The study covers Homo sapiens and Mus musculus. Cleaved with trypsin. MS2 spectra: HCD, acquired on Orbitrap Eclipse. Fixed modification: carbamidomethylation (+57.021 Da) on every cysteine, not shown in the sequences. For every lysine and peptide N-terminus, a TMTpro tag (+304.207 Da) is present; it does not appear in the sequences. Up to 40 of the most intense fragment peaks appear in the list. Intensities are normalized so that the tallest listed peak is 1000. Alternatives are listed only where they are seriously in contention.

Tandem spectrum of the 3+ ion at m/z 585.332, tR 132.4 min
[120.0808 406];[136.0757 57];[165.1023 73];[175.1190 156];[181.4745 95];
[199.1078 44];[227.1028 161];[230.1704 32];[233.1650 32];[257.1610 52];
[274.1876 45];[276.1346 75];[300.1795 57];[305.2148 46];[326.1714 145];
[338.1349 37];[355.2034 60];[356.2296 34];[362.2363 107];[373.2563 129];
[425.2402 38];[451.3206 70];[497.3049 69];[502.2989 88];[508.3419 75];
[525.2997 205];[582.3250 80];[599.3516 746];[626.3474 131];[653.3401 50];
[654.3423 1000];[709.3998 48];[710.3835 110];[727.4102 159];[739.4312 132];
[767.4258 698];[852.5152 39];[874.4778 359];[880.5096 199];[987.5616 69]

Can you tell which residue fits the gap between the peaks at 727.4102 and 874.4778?
Here the gap is 147.0676, a match for phenylalanine (F) with its residue mass of 147.0684.

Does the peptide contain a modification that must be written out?
No, none to report.

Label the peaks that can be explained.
[(175.1190, "y1 +R"), (274.1876, "y2 +V"), (373.2563, "y3 +V"), (502.2989, "y4 +E"), (599.3516, "y5 +P"), (300.1795, "y5++"), (727.4102, "y6 +Q"), (874.4778, "y7 +F"), (987.5616, "y8 +L"), (362.2363, "b1 +G"), (525.2997, "b2 +Y"), (654.3423, "b3 +E"), (767.4258, "b4 +L"), (880.5096, "b5 +L"), (257.1610, "y2-NH3"), (356.2296, "y3-NH3"), (582.3250, "y5-NH3"), (709.3998, "y6-H2O"), (710.3835, "y6-NH3"), (355.2034, "y6-H2O++"), (497.3049, "a2"), (626.3474, "a3"), (739.4312, "a4"), (852.5152, "a5"), (199.1078, "internal PE-CO"), (227.1028, "internal PE"), (276.1346, "internal FQ"), (326.1714, "internal PEV"), (425.2402, "internal PEVV"), (120.0808, "immonium F"), (136.0757, "immonium Y"), (305.2148, "tag ion")]

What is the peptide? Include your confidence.
  GYELLFQPEVVR [0.99]